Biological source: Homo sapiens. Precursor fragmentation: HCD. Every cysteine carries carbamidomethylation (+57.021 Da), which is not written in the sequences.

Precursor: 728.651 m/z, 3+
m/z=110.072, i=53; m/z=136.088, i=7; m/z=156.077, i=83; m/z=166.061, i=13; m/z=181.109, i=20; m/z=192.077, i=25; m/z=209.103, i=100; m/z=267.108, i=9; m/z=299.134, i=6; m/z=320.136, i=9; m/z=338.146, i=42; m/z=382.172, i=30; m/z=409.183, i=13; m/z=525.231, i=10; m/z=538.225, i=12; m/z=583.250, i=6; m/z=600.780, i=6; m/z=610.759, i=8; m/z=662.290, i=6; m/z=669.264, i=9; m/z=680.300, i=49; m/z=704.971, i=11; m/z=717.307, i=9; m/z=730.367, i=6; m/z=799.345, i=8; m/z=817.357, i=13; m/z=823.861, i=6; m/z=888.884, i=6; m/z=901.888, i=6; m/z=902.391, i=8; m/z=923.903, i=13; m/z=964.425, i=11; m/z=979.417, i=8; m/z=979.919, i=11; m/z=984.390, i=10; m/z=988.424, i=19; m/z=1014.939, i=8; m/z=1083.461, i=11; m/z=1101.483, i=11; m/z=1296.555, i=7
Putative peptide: AHEAEMWEVHFHPSNPEH [99%]
Mods: none
Chemical formula: C97H130N28O29S
Monoisotopic mass: 2182.9279 Da
Matched intensity: 90%
Backbone bonds with an ion: 14 of 17
Species: Homo sapiens
Measured neutral mass: 2182.931 Da
Order not shown by the fragments: W7-E8, S14-N15, P16-E17
Labelled peaks:
mz,ion
110.072,imm(H)
156.077,y1
181.109,a2
209.103,b2
267.108,y2-H2O
299.134,internal-PSN
320.136,b3-H2O
338.146,b3
382.172,y3
409.183,b4
525.231,internal-PSNPE
538.225,b5
583.250,y5
600.780,y10^2
610.759,b10^2
662.290,y6-H2O
669.264,b6
680.300,y6
704.971,y17^3
799.345,y7-H2O
817.357,y7
823.861,y13^2
901.888,b15^2
902.391,b15^2 13C
923.903,y15^2
964.425,y8
979.417,y16-H2O^2
979.919,y16-H2O^2 13C
984.390,b8
988.424,y16^2
1014.939,b17^2
1083.461,b9
1101.483,y9